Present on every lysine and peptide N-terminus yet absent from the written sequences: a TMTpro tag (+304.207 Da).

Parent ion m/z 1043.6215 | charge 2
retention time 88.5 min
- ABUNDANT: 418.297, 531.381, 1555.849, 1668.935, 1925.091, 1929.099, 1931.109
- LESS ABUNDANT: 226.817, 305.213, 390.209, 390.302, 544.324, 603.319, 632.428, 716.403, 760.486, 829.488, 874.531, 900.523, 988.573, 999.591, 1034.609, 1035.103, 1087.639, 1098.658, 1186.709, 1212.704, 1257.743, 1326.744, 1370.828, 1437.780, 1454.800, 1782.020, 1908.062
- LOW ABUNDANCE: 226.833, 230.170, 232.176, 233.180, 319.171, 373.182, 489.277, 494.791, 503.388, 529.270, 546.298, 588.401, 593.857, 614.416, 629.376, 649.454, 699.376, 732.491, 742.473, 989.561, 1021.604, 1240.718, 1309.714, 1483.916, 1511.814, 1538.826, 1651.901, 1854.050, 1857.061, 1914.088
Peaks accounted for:
319.17 → y3 +SGR
390.21 → y4 +A
489.28 → y5 +V
546.30 → y6 +G
603.32 → y7 +G
716.40 → y8 +I
829.49 → y9 +I
900.52 → y10 +A
999.59 → y11 +V
1098.66 → y12 +V
1212.70 → y13 +N
1326.74 → y14 +N
1454.80 → y15 +Q
1555.85 → y16 +T
1668.94 → y17 +I
418.30 → b1 +L
531.38 → b2 +I
632.43 → b3 +T
760.49 → b4 +Q
874.53 → b5 +N
988.57 → b6 +N
1087.64 → b7 +V
1186.71 → b8 +V
1257.74 → b9 +A
1370.83 → b10 +I
1483.92 → b11 +I
373.18 → y4-17
529.27 → y6-17
699.38 → y8-17
1309.71 → y14-17
1437.78 → y15-17
1538.83 → y16-17
1651.90 → y17-17
614.42 → b3-18
742.47 → b4-18
1240.72 → b9-17
390.30 → a1
503.39 → a2
732.49 → a4
1034.61 → parent-18^2
1035.10 → parent-17^2
305.21 → intact tag
Call: LITQNNVVAIIGGVASGR (prob. 99%)
Theoretical neutral mass: 2085.2231 Da
Error: +2.6 ppm
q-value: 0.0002
Organism: Bdellovibrio bacteriovorus
Observed mass: 2085.228 Da
Residues the ladder does not order: S16-R18

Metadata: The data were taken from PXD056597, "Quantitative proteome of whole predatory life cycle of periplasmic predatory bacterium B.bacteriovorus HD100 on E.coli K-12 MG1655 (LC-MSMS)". The sample is from Bdellovibrio bacteriovorus HD100. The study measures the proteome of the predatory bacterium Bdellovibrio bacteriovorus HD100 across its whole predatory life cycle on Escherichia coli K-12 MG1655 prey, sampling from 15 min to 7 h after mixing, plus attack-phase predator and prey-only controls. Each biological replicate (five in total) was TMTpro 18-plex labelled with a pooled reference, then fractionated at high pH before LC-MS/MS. Experimental condition: strain: HD100 and K-12 MG1655; material: cell pellet; genotype: wild type; medium: Ca/HEPES buffer. Digested with trypsin. Acquired on Orbitrap Fusion Lumos.